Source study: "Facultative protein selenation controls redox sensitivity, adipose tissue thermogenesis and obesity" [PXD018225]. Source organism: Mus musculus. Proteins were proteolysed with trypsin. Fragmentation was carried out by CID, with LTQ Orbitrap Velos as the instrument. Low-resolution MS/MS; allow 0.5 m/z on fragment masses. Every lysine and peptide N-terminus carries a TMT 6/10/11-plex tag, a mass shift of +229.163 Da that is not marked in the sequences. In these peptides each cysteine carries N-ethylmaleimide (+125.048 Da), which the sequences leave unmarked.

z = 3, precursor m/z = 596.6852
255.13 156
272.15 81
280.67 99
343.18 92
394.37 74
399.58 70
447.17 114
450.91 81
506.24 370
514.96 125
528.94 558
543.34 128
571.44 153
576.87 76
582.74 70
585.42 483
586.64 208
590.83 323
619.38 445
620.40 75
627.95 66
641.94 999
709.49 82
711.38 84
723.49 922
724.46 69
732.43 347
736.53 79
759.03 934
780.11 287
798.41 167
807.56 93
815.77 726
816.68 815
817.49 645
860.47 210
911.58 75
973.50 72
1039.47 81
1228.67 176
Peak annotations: 641.94 b10 2+, 759.03 b12 2+, 723.49 b11 2+, 528.94 b8 2+, 585.42 b9 2+, 619.38 y5, 506.24 y4, 732.43 y6, 590.83 parent-H2O 3+, 860.47 y7, 1228.67 y11, 798.41 b6-NH3 or b13-H2O 2+, 255.13 y2-NH3, 543.34 b3-NH3, 280.67 b3 2+, 807.56 b13 2+, 343.18 y3, 711.38 b5-NH3, 272.15 y2, 736.53 y13 2+, 620.40 y5 isotope, 911.58 b7-NH3, 973.50 y8
Candidate sequences:
  SSRPASLQILYAPR | 99%
PTMs: only the fixed ones | Error: +4.5 ppm | Explained intensity: 65% | Bond coverage: 10 of 13 | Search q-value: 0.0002 | From protein: Sialoadhesin (Siglec1, Q62230)